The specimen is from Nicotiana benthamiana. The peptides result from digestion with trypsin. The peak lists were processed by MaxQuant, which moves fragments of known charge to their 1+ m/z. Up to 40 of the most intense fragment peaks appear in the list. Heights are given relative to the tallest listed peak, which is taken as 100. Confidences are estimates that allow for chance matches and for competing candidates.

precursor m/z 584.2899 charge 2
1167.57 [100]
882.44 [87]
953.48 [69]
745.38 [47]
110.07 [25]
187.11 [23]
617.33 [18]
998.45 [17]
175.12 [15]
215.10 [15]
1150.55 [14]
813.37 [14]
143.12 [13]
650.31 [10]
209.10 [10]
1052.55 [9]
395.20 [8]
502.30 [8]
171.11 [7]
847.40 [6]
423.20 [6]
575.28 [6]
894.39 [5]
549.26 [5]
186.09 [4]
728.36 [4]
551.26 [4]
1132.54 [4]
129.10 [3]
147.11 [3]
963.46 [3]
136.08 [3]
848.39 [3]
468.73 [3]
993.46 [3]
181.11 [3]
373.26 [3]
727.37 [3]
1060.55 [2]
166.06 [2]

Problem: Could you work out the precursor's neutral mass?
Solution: 1166.565 Da = 2 × (m/z − 1.00728).

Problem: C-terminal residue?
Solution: Arginine [R].

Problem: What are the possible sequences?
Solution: DVAHQDEVVR
Estimated probability: 0.99
Could also be: none found

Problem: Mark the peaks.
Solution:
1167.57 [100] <p+>
882.44 [87] <y7+>
953.48 [69] <y8+>
745.38 [47] <y6+>
110.07 [25] <immonium H>
187.11 [23] <a2+>
617.33 [18] <y5+>
998.45 [17] <none>
175.12 [15] <y1+>
215.10 [15] <b2+>
1150.55 [14] <none>
813.37 [14] <none>
143.12 [13] <int. VA-CO>
650.31 [10] <none>
209.10 [10] <int. AH>
1052.55 [9] <y9+>
395.20 [8] <a4+>
502.30 [8] <y4+>
171.11 [7] <int. VA>
847.40 [6] <none>
423.20 [6] <b4+>
575.28 [6] <p-H2O++>
894.39 [5] <b8+>
549.26 [5] <none>
186.09 [4] <none>
728.36 [4] <y6-NH3+>
551.26 [4] <b5+>
1132.54 [4] <none>
129.10 [3] <none>
147.11 [3] <none>
963.46 [3] <none>
136.08 [3] <none>
848.39 [3] <none>
468.73 [3] <y8-NH3++>
993.46 [3] <b9+>
181.11 [3] <int. AH-CO>
373.26 [3] <y3+>
727.37 [3] <y6-H2O+>
1060.55 [2] <none>
166.06 [2] <none>

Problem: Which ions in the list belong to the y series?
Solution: y1, y3, y4, y5, y6, y7, y8 and y9.

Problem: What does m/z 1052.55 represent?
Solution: The peak at m/z 1052.55 comes from y9+, that is, the last 9 residues (VAHQDEVVR), charge 1+.

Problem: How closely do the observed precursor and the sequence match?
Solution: Expected m/z 584.2913; deviation -2.4 ppm.

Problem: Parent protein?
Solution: Replication factor C subunit 2 (LOC104242976, A0A1U7YC75, Nicotiana sylvestris), residues 22 to 31 (not unique: other genes encoding it, 2).